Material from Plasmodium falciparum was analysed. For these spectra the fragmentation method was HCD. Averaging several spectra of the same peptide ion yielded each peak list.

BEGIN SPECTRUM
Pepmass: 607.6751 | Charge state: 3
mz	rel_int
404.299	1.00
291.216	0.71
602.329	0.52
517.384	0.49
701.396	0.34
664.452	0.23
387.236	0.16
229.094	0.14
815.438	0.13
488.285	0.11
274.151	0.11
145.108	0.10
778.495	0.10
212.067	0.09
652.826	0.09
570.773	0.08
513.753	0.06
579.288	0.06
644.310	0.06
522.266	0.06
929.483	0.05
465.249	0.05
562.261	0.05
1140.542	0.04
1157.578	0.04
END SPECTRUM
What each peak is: y_1 +K(itraq4) at 291.22, y_2 +L at 404.30, y_3 +I at 517.38, y_4 +F at 664.45, y_5 +N at 778.50, b_1 +(itraq4)-E at 274.15, b_2 +I at 387.24, b_3 +T at 488.29, b_4 +N at 602.33, b_5 +V at 701.40, b_6 +N at 815.44, b_7 +N at 929.48, b_9 +NN at 1157.58, b_9-NH3 at 1140.54, internal-NN at 229.09, cleaved tag at 145.11
Top hit: (itraq4)-EITNVNNNNFILK(itraq4) (near certain, 99%)
Modified residues: an iTRAQ 4-plex tag on the N-terminus and an iTRAQ 4-plex tag on K13
Calculated monoisotopic mass: 1820.0036 Da
Cleavages seen: 12 of 12
Residues whose order the peaks leave open: none